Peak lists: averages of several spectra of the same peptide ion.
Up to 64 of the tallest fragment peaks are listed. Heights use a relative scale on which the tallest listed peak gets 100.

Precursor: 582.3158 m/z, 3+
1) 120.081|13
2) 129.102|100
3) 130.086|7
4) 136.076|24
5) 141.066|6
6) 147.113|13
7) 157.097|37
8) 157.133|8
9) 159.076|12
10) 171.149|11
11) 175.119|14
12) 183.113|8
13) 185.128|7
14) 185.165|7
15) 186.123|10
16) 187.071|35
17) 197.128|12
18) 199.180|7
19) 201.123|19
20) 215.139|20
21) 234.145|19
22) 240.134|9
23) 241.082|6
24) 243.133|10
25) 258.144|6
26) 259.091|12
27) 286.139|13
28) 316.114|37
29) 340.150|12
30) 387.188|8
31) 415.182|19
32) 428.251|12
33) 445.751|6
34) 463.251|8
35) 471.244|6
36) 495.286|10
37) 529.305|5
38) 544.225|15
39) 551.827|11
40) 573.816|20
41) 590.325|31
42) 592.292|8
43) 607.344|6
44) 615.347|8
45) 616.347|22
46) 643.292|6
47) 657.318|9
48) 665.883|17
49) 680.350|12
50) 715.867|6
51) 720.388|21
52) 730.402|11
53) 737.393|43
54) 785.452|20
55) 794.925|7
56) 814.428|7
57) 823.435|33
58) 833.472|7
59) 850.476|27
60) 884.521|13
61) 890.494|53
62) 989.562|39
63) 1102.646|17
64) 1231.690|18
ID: VGEEVEIVGIKETQKS (prob. 99%)
Modified residues: none
Elemental formula: C75H129N19O28
Monoisotopic mass: 1743.9254 Da
Bond coverage: 13 of 15
Order not shown by the fragments: T13-Q14, K15-S16
Peak annotations: a2 129.10, y8 890.49, y9 989.56, b2 157.10, GEE internal 316.11, GE internal 187.07, y15^2 823.44, y11^2 616.35, y6 720.39, EI-CO internal 215.14, y2 234.15, b4 415.18, y11 1231.69, y10 1102.65, y12^2 665.88, b3 286.14, EE internal 259.09, GIKE internal 428.25, GE-CO internal 159.08, y13^2 730.40, y10^2 551.83, EI internal 243.13, y9^2 495.29, y5 592.29, a4 387.19, y4 463.25, y7 833.47, y15-H2O^2 814.43, y14^2 794.93, y8^2 445.75, b6 643.29, EE-H2O internal 241.08, y11-H2O^2 607.34, EVEI internal 471.24, a3 258.14

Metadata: The material is from Escherichia coli. Acquired with HCD fragmentation.